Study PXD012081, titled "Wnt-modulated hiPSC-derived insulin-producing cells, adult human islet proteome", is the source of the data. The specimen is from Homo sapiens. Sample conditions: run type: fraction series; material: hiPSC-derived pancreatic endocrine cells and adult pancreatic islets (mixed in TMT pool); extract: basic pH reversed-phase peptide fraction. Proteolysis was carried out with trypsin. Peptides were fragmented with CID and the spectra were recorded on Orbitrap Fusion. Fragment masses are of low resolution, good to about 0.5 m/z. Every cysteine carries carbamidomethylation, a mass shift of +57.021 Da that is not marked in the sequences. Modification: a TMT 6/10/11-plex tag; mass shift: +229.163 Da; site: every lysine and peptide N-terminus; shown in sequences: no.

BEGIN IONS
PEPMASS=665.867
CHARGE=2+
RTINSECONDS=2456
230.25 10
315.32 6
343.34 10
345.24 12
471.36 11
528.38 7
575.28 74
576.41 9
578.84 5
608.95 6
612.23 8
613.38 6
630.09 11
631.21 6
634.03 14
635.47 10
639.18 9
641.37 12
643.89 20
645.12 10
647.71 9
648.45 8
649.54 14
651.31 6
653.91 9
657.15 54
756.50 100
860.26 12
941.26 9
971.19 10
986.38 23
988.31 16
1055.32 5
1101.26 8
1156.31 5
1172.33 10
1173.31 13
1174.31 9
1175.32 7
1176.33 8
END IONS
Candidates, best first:
1. LQGLDGQNTR (99%)
PTMs: only the fixed ones | Formula: C52[13C]4H96N17[15N]O19 | Backbone bonds with an ion: 7 of 9 | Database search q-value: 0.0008 | Protein match: Centrosomal protein CCDC61 (CCDC61, Q9Y6R9) | Organism: Homo sapiens | Observed mass: 1329.719 Da | Order not shown by the fragments: G6-Q7, T9-R10
Assigned peaks:
m/z 315.32: a1
m/z 343.34: b1
m/z 471.36: b2
m/z 528.38: b3
m/z 575.28: y5
m/z 576.41: y5 iso1
m/z 641.37: b4
m/z 657.15: parent-H2O++
m/z 756.50: b5
m/z 860.26: y8
m/z 941.26: b7
m/z 988.31: y9
m/z 1055.32: b8